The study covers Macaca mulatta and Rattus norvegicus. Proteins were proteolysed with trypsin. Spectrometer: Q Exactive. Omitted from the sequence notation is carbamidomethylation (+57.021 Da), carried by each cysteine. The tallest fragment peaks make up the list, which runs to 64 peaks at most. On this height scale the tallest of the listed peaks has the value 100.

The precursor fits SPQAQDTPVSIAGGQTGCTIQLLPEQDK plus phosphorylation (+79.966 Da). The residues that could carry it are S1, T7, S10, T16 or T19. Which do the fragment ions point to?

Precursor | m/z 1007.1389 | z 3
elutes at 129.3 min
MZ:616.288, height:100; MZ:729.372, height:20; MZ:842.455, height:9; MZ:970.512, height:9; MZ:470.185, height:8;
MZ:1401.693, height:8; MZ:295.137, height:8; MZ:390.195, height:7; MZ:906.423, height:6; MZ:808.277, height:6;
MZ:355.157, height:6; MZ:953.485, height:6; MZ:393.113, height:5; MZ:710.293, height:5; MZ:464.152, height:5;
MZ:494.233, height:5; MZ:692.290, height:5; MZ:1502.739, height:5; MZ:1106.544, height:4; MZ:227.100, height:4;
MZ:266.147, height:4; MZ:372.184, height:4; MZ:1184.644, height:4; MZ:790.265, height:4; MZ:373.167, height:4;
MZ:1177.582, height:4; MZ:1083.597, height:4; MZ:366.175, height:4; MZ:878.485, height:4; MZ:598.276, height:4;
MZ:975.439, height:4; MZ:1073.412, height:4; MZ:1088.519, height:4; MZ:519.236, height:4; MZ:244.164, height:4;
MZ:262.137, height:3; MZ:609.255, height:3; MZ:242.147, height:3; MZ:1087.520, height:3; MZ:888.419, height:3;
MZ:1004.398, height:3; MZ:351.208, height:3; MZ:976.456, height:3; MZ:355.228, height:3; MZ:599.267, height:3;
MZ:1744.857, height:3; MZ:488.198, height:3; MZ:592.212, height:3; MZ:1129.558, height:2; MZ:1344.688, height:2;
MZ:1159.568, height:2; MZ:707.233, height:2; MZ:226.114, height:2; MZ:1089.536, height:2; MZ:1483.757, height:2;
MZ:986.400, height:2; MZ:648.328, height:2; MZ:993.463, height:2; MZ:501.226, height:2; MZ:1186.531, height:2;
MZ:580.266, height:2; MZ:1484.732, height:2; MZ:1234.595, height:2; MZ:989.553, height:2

What is seen for b3 at 393.113, b4 at 464.152 and b5 at 592.212 fits S1 and does not fit T7. The site that agrees with b3 at 393.113, b4 at 464.152 and b7 at 808.277 is S1 and not S10. ion(s): b3 at 393.113, b4 at 464.152 and b7 at 808.277 | fits: S1 | does not fit: T16. With the modification at S1, the peptide reads S(+79.97)PQAQDTPVSIAGGQTGCTIQLLPEQDK.

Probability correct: 99%
Peak identities:
ion	m/z
int. PE	227.10
int. IQ	242.15
y2	262.14
b3-H3PO4	295.14
int. PEQ	355.16
int. IQL	355.23
b4-H3PO4	366.18
y3-H2O	372.18
y3-NH3	373.17
y3	390.20
b3	393.11
b4	464.15
int. PEQD	470.19
b5-H3PO4	494.23
y4-H2O	501.23
y4	519.24
b5	592.21
y5-H2O	598.28
y5-NH3	599.27
b6-H3PO4	609.26
y5	616.29
b6	707.23
y6	729.37
b7-H2O	790.27
b7	808.28
y7	842.46
b9-H3PO4	906.42
y8-NH3	953.49
y8	970.51
b10-H3PO4	993.46
b9	1004.40
b10-H2O	1073.41
y9	1083.60
b11-H3PO4	1106.54
b12-H3PO4	1177.58
y10	1184.64
b13-H3PO4	1234.60
y12	1401.69
y13-H2O	1484.73
y13	1502.74